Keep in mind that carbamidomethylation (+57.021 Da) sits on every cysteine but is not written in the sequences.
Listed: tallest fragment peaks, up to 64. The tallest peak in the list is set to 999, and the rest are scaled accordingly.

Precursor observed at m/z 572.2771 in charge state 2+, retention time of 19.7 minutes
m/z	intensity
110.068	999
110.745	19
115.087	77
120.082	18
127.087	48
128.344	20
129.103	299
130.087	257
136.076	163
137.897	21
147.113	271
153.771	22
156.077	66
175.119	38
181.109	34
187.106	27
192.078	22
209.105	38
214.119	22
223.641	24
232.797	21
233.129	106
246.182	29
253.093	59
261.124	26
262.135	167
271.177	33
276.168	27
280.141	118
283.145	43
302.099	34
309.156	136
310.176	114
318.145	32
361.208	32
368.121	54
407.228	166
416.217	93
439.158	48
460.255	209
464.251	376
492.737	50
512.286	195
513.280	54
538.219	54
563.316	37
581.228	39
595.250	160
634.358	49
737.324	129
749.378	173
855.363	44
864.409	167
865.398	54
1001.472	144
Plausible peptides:
- AAHN(deam)DAVGPYK, probability 99%
Elemental formula: C50H74N14O17 | Calculated mass: 1142.5356 Da | Precursor mass error: +3.5 ppm | Protein: Glutamate dehydrogenase (HMPREF9195_02299, A0AA87NKC4) | Measured neutral mass: 1142.540 Da
Peaks accounted for:
147.113 y1 +K
310.176 y2 +Y
407.228 y3 +P
464.251 y4 +G
563.316 y5 +V
634.358 y6 +A
749.378 y7 +D
864.409 y8 +N(deam)
1001.472 y9 +H
280.141 b3 +AAH
581.228 b6 +N(deam)DA
737.324 b8 +VG
129.103 y1-H2O
130.087 y1-NH3
262.135 b3-H2O
115.087 a2
181.109 AH-CO internal
209.105 AH internal
233.129 PY-CO internal
253.093 HN(deam) internal
261.124 PY internal
302.099 N(deam)DA internal
318.145 GPY internal
368.121 HN(deam)D internal
439.158 AHN(deam)D internal
136.076 imm(Y)

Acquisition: Cell pellets lysed in SDS/DTT with heating and sonication, FASP digestion with trypsin, desalted; nanoLC on a 50 cm C18 column with a 90 min gradient; Q Exactive data-dependent top-10 HCD. Sample conditions: material: cell pellet. The peptides come from proteins digested with trypsin. Spectrometer: Q Exactive.